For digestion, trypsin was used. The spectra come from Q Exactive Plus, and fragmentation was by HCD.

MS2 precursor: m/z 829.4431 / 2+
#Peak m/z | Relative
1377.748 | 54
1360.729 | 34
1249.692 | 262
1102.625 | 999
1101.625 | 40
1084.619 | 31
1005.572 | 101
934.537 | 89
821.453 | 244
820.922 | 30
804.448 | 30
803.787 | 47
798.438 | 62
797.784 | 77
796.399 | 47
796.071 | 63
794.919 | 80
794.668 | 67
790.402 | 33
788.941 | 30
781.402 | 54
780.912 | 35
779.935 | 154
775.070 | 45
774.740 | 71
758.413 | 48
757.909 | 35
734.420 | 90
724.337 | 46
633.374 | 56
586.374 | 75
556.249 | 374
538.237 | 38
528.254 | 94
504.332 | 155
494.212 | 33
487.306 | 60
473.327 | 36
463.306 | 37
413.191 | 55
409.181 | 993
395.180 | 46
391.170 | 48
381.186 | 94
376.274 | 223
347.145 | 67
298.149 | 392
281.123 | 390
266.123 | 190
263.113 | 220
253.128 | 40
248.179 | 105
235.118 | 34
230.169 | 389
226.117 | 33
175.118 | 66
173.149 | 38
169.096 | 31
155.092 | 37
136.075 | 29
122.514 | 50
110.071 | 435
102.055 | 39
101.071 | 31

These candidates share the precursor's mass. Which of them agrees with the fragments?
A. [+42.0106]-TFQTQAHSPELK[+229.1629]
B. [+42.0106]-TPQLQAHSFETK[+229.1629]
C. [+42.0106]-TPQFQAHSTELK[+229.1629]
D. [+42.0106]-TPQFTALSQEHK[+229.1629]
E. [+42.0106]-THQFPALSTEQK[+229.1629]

Answer: E

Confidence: 99%
Matched peaks: 101.071 is Q immonium; 102.055 is E immonium; 110.071 is H immonium; 169.096 is PA internal; 230.169 is intact tag; 253.128 is a2; 263.113 is b2-H2O; 266.123 is HQ internal; 281.123 is b2; 376.274 is y1; 381.186 is a3; 391.170 is b3-H2O; 409.181 is b3; 413.191 is HQF internal; 487.306 is y2-NH3; 504.332 is y2; 528.254 is a4; 538.237 is b4-H2O; 556.249 is b4; 633.374 is y3; 724.337 is b6; 734.420 is y4; 757.909 is y11²⁺; 758.413 is y11²⁺+i; 820.922 is precursor-NH3²⁺; 821.453 is y5; 934.537 is y6; 1005.572 is y7; 1084.619 is y8-H2O; 1102.625 is y8; 1249.692 is y9; 1360.729 is y10-NH3; 1377.748 is y10